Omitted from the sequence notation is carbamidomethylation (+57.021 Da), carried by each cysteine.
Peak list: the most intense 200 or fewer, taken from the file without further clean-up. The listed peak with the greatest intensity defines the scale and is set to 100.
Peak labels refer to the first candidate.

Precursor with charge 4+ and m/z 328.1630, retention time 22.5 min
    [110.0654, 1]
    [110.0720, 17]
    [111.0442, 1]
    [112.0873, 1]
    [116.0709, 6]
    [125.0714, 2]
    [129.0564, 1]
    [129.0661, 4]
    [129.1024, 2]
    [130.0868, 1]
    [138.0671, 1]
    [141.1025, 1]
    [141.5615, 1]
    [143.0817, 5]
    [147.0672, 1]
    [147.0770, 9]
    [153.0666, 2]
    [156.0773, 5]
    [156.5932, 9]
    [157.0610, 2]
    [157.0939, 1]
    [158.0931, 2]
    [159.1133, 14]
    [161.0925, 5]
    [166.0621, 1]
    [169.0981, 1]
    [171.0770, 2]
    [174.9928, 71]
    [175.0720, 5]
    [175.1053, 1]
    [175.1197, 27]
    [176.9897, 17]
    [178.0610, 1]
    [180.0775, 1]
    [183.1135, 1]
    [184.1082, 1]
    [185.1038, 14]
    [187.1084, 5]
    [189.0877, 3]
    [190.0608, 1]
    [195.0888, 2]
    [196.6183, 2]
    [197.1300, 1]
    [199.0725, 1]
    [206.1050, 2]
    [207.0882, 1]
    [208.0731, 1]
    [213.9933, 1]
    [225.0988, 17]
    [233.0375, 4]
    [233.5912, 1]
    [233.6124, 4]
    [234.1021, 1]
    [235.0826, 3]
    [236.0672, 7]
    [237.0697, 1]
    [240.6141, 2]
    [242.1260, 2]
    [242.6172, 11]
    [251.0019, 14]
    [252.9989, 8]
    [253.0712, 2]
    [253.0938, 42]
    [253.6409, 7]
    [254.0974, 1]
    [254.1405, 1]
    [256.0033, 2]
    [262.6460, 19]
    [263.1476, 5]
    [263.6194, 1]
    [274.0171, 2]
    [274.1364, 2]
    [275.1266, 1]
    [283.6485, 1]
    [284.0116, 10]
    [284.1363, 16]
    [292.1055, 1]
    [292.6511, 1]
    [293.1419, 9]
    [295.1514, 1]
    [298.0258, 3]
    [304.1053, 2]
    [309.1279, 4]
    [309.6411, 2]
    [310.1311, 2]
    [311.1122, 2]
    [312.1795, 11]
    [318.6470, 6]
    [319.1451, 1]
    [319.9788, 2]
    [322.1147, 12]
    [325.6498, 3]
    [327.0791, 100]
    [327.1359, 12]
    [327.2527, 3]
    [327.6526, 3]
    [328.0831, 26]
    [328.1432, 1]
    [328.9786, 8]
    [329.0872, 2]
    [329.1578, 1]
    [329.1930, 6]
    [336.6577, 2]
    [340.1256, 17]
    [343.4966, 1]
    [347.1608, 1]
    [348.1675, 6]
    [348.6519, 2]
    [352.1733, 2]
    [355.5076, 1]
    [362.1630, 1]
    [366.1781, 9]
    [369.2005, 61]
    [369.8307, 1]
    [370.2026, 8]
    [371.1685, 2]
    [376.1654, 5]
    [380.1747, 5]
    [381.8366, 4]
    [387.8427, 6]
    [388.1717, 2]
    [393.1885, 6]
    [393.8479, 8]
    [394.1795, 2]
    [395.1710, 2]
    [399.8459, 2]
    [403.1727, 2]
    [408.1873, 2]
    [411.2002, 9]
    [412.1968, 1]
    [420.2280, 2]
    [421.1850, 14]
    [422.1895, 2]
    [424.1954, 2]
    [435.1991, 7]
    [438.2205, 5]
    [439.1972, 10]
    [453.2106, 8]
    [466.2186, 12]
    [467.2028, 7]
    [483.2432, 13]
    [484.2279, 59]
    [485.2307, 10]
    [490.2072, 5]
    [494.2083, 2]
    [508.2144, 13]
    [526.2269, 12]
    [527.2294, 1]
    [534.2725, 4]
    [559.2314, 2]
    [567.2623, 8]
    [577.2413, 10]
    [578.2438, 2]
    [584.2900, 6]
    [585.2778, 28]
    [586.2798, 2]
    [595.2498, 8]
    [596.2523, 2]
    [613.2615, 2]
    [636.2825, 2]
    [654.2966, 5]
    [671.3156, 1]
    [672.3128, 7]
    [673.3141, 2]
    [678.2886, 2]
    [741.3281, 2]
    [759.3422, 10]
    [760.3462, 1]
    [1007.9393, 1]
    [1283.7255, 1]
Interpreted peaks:
175.12 y1
312.18 y2
156.59 y2 2+
369.20 y3
185.10 y3 2+
483.24 y4
242.13 y4 2+
584.29 y5
292.65 y5 2+
366.18 b3
453.21 b4
158.09 y1-NH3
295.15 y2-NH3
352.17 y3-NH3
466.22 y4-NH3
233.61 y4-NH3 2+
567.26 y5-NH3
284.14 y5-NH3 2+
654.30 y6-NH3
741.33 y7-NH3
371.17 y7-NH3 2+
348.17 b3-H2O
435.20 b4-H2O
534.27 b5-H2O
322.11 int(DHS-H2O)
340.13 int(DHS)
411.20 int(HSVS)
439.20 int(DHSV)
110.07 Imm-H
112.09 Imm-R-NH3
157.09 y2 2+ isotope
370.20 y3 isotope
Sequence: LDHSVSSTNGHR
Posterior probability: 99%
Modified residues: none | Theoretical neutral mass: 1308.6171 Da | Explained intensity: 27% | Bonds covered: 7 of 11 | Protein match: E3 ubiquitin-protein ligase COP1 (COP1, Q8NHY2) | Measured neutral mass: 1308.623 Da

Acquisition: organism=Homo sapiens. Protease: trypsin. The data were collected using HCD fragmentation.